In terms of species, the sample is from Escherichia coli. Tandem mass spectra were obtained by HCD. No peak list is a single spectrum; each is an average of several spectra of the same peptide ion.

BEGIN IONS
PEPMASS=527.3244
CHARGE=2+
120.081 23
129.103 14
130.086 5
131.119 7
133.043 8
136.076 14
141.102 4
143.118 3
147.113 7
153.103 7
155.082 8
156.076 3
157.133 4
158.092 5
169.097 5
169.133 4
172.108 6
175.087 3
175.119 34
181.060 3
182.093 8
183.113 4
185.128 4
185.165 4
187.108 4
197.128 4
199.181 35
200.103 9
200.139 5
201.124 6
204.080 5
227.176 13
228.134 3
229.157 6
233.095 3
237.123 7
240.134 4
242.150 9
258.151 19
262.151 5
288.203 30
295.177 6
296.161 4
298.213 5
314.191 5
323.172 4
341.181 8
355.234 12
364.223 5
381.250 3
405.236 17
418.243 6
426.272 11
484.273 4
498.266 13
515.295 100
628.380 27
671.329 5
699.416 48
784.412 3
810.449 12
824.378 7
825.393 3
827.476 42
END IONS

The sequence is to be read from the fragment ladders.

Precursor: m/z 527.3244; charge: 2+; neutral mass: 1052.634 Da.

y ladder, read from the C-terminal end, beginning with water plus a proton (19.018):
y1 175.119: +156.101 = R
y? 418.243: +243.124 = tentatively D + K, or R + S, order unknown
y? 515.295: +97.052 = P
y? 628.380: +113.085 = L/I
y? 699.416: +71.036 = A
y? 827.476: +128.060 = Q
Delta (MH+ - last y): 226.17 = a gap consistent with L/I + L/I

Beginning at a proton (1.007), read the b ions from the N-terminus:
b2 227.176: +226.169 = a gap consistent with L/I + L/I
b3 355.234: +128.058 = Q
b4 426.272: +71.038 = A

These singly charged ions give only part of the sequence: [gap 226.169]QALP[gap 243.124]R. Mass does not tell L from I, so L stands for either.

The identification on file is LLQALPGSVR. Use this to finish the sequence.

LL weighs 226.168, for the gap of 226.169.
GSV weighs 243.122, for the gap of 243.124.
Whole peptide: calculated 1052.634 Da, measured 1052.634.

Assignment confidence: 99%
Ion assignments:
int. PG	155.082
int. AL-CO	157.133
y1-NH3	158.092
int. SV-H2O	169.097
int. QA-CO	172.108
y1	175.119
int. AL	185.128
int. SV	187.108
a2	199.181
int. QA	200.103
b2	227.176
int. LQ	242.150
y5^2+	258.151
int. PGSV	341.181
b3	355.234
y8-H2O^2+	405.236
y4	418.243
b4	426.272
y5-NH3	498.266
y5	515.295
y6	628.380
y7	699.416
y8-NH3	810.449
y8	827.476